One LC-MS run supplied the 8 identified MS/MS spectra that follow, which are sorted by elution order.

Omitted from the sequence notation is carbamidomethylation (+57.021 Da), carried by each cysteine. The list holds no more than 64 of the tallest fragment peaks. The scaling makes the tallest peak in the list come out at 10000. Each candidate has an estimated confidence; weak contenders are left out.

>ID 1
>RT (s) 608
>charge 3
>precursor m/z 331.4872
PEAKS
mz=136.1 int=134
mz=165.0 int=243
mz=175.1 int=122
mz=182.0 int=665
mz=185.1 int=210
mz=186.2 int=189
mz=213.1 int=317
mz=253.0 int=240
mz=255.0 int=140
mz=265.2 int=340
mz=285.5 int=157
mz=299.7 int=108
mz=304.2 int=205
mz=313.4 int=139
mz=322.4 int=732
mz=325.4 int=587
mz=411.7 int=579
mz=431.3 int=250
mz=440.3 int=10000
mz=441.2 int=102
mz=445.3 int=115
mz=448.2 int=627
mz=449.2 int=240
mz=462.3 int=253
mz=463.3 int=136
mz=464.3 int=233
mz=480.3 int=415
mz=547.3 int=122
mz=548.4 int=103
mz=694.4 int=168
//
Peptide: LGKDDCER
Estimated confidence: 99%
Modifications: only the fixed ones
Monoisotopic mass: 991.4393 Da
Intensity explained: 65%
Bond coverage: 4 of 7
Labelled peaks:
mz,ion
265.2,b5²⁺
304.2,y2
411.7,y6²⁺
431.3,y7-H2O²⁺
440.3,y7²⁺
464.3,y3

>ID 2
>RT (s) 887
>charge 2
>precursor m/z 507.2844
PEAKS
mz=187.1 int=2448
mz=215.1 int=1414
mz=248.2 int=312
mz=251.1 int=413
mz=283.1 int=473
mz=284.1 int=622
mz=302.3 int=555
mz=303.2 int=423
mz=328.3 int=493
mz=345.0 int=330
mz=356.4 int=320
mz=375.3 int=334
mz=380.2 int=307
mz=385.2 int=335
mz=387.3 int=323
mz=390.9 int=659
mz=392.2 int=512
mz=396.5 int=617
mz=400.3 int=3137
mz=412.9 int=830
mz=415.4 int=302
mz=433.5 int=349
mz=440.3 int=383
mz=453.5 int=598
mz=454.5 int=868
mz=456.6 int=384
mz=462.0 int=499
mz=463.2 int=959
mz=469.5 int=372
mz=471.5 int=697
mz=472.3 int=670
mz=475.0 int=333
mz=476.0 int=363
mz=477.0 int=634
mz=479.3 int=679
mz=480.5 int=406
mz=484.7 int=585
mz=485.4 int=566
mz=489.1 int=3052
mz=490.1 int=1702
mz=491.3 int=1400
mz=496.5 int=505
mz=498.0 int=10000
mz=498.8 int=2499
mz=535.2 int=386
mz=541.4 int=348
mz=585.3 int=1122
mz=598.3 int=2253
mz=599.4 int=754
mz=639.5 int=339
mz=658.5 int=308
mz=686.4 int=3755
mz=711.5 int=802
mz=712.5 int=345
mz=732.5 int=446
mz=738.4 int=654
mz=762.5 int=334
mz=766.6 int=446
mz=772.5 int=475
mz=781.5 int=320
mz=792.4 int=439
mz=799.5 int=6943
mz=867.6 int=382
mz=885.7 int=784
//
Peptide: TIITAEHTK
Estimated confidence: 99%
Modifications: none
Monoisotopic mass: 1012.5553 Da
Intensity explained: 46%
Bond coverage: 6 of 8
Labelled peaks:
mz,ion
187.1,a2
215.1,b2
248.2,y2
328.3,b3
385.2,y3
400.3,y7²⁺
498.0,precursor-H2O²⁺
585.3,y5
686.4,y6
799.5,y7
867.6,b8

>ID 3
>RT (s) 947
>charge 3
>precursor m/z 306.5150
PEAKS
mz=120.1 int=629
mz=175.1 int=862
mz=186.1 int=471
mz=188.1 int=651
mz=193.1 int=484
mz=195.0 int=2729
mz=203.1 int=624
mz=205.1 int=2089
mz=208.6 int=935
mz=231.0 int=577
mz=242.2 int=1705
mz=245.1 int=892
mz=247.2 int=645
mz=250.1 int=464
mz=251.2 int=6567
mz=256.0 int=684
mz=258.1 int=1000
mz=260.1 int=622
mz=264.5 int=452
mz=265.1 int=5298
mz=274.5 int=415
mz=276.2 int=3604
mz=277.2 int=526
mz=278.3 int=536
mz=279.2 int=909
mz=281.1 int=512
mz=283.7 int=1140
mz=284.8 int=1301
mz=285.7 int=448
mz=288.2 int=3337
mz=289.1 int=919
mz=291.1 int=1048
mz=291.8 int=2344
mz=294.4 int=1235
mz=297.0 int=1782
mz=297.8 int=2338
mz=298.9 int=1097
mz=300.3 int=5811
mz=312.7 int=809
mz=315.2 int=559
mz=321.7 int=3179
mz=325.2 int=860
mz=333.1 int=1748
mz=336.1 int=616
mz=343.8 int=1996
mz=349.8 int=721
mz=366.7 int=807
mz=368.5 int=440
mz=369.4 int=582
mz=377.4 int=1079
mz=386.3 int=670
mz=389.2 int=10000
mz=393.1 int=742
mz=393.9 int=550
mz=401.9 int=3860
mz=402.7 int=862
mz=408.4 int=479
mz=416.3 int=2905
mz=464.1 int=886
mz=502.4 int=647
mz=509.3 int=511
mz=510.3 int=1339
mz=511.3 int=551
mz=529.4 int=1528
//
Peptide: GKTELLEK
Estimated confidence: 95%
Modifications: none
Monoisotopic mass: 916.5229 Da
Intensity explained: 30%
Bond coverage: 4 of 7
Labelled peaks:
mz,ion
208.6,b4²⁺
265.1,b5²⁺
276.2,y2
321.7,b6²⁺
366.7,y6²⁺
389.2,y3
416.3,b4
502.4,y4
529.4,b5

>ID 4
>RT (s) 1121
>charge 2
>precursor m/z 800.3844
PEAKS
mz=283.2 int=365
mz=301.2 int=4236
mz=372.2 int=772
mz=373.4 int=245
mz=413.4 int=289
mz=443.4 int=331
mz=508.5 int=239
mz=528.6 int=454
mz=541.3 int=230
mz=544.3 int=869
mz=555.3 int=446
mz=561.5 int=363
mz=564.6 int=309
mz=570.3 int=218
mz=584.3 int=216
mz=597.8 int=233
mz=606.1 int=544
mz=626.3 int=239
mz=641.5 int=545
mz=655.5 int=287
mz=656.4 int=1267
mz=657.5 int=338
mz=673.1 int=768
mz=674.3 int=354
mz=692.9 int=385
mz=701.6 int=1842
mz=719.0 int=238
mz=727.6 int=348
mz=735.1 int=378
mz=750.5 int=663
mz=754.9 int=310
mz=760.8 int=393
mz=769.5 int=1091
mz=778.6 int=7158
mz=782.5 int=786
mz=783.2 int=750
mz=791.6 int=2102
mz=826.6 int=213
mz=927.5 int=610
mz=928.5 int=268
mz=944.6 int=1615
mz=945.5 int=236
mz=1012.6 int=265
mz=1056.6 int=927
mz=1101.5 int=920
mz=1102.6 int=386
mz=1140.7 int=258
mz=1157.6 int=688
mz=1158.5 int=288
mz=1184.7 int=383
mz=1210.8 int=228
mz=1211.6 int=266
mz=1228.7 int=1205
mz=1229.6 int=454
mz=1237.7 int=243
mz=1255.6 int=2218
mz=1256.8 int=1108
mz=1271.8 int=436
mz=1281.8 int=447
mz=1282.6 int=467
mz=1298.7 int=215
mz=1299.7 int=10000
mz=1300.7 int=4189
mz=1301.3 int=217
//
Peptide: TPGREDAAEETAAPGK
Estimated confidence: 99%
Modifications: none
Monoisotopic mass: 1598.7536 Da
Intensity explained: 56%
Bond coverage: 7 of 15
Labelled peaks:
mz,ion
283.2,y3-H2O
301.2,y3
372.2,y4
373.4,y4 iso1
443.4,y5
541.3,b5
544.3,y6
655.5,y7-H2O
656.4,b6
657.5,b6 iso1
701.6,y14²⁺
791.6,precursor-H2O²⁺
944.6,y10
945.5,y10 iso1
1056.6,b10
1157.6,b11
1158.5,b11 iso1
1211.6,b12-NH3
1228.7,b12
1229.6,b12 iso1
1282.6,b13-NH3
1299.7,b13
1300.7,b13 iso1

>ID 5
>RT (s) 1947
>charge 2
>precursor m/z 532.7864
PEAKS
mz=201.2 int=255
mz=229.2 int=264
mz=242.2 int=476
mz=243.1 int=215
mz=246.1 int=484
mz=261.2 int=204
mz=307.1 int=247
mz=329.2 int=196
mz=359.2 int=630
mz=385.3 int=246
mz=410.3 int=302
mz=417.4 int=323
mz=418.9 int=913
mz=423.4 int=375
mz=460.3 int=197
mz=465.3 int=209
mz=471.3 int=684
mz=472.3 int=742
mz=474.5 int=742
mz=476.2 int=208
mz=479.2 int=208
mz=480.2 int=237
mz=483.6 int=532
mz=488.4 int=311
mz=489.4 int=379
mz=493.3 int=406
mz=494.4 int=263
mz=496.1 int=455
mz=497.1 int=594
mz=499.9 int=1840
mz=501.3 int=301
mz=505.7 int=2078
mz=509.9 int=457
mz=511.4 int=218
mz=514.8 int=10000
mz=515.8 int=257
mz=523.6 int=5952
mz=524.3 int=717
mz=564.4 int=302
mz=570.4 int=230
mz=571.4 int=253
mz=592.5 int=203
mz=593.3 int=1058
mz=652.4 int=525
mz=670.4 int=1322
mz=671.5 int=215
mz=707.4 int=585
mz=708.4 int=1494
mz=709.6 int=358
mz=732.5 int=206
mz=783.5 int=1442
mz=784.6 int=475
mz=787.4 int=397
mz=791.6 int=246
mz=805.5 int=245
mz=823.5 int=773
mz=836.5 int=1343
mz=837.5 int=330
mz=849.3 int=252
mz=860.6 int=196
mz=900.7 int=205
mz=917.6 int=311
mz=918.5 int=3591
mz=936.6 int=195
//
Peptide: VEKDFLGEK
Estimated confidence: 95%
Modifications: none
Monoisotopic mass: 1063.5550 Da
Intensity explained: 33%
Bond coverage: 5 of 8
Labelled peaks:
mz,ion
201.2,a2
229.2,b2
329.2,a3
418.9,y7²⁺
472.3,b4
523.6,precursor-H2O²⁺
593.3,y5
708.4,y6
709.6,y6 iso1
732.5,b6
836.5,y7
837.5,y7 iso1
918.5,b8

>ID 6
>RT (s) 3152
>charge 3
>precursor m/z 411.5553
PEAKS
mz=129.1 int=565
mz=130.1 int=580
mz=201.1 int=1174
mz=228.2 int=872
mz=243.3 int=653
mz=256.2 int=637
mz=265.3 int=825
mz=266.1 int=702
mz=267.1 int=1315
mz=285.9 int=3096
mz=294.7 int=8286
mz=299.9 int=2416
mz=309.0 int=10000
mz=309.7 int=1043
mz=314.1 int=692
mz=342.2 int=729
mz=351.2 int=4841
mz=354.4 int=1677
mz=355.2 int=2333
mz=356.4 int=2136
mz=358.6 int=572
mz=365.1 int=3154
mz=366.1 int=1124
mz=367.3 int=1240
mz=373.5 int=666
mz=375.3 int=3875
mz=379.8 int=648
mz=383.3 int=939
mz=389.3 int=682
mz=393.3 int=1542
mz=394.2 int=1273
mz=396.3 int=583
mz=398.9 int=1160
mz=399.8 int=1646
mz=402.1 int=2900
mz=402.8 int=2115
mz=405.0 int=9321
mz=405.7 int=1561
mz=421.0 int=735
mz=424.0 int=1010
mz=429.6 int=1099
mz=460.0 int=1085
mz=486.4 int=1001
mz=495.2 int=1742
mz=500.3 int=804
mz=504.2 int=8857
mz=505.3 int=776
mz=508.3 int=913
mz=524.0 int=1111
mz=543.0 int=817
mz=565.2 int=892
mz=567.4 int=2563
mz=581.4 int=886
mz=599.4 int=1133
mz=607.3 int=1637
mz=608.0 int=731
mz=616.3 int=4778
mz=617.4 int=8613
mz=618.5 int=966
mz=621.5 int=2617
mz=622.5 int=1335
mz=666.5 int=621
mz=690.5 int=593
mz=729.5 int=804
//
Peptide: WKDSVLEVEK
Estimated confidence: 99%
Modifications: none
Monoisotopic mass: 1231.6449 Da
Intensity explained: 39%
Bond coverage: 6 of 9
Labelled peaks:
mz,ion
129.1,y1-H2O
130.1,y1-NH3
309.0,b5²⁺ or y5²⁺
358.6,y6²⁺
365.1,b6²⁺
375.3,y3
405.7,precursor-H2O³⁺
429.6,b7²⁺
460.0,y8²⁺
500.3,b4-NH3
504.2,y4
505.3,y4 iso1
524.0,y9²⁺
616.3,b5
617.4,y5
618.5,y5 iso1
729.5,b6

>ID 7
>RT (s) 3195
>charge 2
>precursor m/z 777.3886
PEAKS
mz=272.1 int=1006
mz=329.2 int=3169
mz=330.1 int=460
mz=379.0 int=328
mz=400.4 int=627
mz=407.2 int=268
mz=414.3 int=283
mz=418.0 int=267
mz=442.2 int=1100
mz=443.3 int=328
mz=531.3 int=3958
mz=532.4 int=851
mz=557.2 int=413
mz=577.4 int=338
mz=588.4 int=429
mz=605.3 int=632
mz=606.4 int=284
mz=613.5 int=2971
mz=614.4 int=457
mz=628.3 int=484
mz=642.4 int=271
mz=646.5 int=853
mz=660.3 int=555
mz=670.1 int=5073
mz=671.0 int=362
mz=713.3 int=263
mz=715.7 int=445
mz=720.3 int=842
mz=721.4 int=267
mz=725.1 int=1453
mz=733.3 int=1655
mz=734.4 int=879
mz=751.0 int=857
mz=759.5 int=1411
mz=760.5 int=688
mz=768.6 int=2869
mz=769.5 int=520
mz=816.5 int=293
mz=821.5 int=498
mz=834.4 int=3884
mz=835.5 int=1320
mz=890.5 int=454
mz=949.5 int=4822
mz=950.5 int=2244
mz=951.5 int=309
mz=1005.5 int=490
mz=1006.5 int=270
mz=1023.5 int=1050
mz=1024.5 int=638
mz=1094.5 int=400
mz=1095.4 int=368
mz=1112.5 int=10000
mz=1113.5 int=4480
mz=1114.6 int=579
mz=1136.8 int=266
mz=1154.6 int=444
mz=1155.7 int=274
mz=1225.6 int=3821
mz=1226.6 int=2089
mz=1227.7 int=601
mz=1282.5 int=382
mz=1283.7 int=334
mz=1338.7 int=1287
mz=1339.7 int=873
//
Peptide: SQIIYDTSDMKPR
Estimated confidence: 99%
Modifications: none
Monoisotopic mass: 1552.7555 Da
Intensity explained: 88%
Bond coverage: 10 of 12
Labelled peaks:
mz,ion
272.1,y2
329.2,b3
400.4,y3
414.3,a4
418.0,y7²⁺
442.2,b4
443.3,b4 iso1
531.3,y4
532.4,y4 iso1
577.4,a5
588.4,b5-NH3
605.3,b5
606.4,b5 iso1
613.5,y10²⁺
628.3,y5-H2O
646.5,y5
670.1,y11²⁺
720.3,b6
721.4,b6 iso1
725.1,y12-H2O²⁺
733.3,y6
734.4,y6 iso1
768.6,precursor-H2O²⁺
816.5,y7-H2O
821.5,b7
834.4,y7
835.5,y7 iso1
890.5,b8-H2O
949.5,y8
950.5,y8 iso1
1005.5,b9-H2O
1023.5,b9
1024.5,b9 iso1
1094.5,y9-H2O
1112.5,y9
1113.5,y9 iso1
1154.6,b10
1155.7,b10 iso1
1225.6,y10
1226.6,y10 iso1
1282.5,b11
1338.7,y11
1339.7,y11 iso1

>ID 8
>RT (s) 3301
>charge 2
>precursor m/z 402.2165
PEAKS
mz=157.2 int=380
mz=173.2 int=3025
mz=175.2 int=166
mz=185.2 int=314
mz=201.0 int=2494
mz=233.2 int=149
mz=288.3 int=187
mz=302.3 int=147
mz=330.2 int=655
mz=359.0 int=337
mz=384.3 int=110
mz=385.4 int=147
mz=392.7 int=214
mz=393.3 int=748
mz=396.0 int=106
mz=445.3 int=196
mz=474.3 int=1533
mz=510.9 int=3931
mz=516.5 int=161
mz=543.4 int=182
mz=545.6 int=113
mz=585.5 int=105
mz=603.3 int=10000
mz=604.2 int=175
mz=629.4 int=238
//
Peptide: VTEDAIR
Estimated confidence: 99%
Modifications: none
Monoisotopic mass: 802.4185 Da
Intensity explained: 76%
Bond coverage: 4 of 6
Labelled peaks:
mz,ion
157.2,y1-H2O
173.2,a2
201.0,b2
330.2,b3
359.0,y3
393.3,precursor-H2O²⁺
474.3,y4
603.3,y5
604.2,y5 iso1
629.4,b6

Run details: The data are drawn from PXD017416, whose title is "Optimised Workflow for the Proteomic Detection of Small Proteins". The sample was taken from Bacillus subtilis subsp. subtilis str. 168. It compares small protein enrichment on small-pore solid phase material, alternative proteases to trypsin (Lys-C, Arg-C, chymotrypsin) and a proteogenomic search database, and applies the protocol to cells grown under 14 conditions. Sample details: strain: 168 trp+; material: cells; extract: trypsin digest; method: LTQ Orbitrap Elite, CID. Protein digestion was performed with trypsin. Note that fragmentation was by CID. Expect fragment mass errors of up to 0.5 m/z.